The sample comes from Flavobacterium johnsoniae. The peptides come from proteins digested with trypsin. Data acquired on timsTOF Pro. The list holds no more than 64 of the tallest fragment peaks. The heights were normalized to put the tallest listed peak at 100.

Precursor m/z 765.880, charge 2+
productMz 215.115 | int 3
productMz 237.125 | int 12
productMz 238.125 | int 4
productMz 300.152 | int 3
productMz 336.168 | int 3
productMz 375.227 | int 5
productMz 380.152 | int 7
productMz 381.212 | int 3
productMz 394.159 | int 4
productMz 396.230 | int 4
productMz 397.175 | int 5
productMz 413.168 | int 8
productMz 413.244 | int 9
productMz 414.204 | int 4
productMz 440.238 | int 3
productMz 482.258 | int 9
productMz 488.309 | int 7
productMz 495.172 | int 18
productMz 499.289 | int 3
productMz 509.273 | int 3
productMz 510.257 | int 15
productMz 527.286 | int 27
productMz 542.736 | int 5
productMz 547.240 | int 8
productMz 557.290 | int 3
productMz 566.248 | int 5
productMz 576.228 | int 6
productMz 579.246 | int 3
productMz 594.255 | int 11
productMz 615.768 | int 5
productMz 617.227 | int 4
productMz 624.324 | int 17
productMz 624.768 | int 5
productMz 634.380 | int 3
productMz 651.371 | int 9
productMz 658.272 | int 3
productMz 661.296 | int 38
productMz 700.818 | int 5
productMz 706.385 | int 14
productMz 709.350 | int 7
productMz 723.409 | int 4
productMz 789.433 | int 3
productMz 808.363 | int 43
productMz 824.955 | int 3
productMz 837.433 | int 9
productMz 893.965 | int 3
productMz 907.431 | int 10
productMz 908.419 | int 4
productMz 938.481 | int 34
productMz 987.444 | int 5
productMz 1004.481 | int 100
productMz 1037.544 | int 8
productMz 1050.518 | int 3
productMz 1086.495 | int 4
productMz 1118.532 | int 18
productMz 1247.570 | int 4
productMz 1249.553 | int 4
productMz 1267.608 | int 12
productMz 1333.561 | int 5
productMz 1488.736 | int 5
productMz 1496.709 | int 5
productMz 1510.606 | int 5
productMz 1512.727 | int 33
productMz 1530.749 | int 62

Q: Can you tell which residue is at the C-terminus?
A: That is arginine (R).

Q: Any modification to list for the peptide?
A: None to report.

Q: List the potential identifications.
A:
#1 LGLENPVFNDEQR (99%)

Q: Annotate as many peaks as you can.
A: 413.24 b4, 414.20 internal-GLEN, 499.29 a5, 509.27 b5-H2O, 510.26 b5-NH3, 527.29 b5, 615.77 y10-NH3++, 661.30 y5, 700.82 y12-NH3++, 706.39 b7-NH3, 709.35 y12++, 723.41 b7, 808.36 y6, 907.43 y7, 987.44 y8-NH3, 1004.48 y8, 1118.53 y9, 1247.57 y10

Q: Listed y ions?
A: y5, y6, y7, y8, y9, y10 and y12.